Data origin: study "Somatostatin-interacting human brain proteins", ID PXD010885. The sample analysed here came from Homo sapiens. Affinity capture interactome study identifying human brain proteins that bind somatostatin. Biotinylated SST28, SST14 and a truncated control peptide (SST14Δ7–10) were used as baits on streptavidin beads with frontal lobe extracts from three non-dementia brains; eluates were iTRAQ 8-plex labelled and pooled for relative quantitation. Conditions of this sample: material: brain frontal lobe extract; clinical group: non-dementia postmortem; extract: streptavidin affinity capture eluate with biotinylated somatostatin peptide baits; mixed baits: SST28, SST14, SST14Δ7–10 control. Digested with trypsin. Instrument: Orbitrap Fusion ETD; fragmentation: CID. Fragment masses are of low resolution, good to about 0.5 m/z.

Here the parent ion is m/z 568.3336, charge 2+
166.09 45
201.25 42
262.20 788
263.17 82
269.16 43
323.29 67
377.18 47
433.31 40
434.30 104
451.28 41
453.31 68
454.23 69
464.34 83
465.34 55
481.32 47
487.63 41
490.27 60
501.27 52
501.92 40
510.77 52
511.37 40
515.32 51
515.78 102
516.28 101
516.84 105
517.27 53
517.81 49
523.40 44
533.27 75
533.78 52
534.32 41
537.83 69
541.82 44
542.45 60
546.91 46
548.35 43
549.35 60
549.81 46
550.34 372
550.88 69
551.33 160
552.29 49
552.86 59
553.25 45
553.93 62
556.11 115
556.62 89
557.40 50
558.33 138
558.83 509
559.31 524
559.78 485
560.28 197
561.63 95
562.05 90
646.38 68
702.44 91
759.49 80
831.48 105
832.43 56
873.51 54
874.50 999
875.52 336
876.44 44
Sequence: (+304.21)-EVIIN(+0.98)SR (confidence 0.95)
Modified residues: an iTRAQ 8-plex tag on the N-terminus and deamidation on N5
Backbone bonds with an ion: 5 of 6
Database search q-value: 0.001
Species: Homo sapiens
Ion assignments: 262.20: y2, 377.18: y3, 434.30: b1, 490.27: y4, 515.32: b2-H2O, 516.28: b2-NH3, 533.27: b2, 559.31: p-H2O²⁺, 646.38: b3, 702.44: y6, 759.49: b4, 874.50: b5, 875.52: b5 13C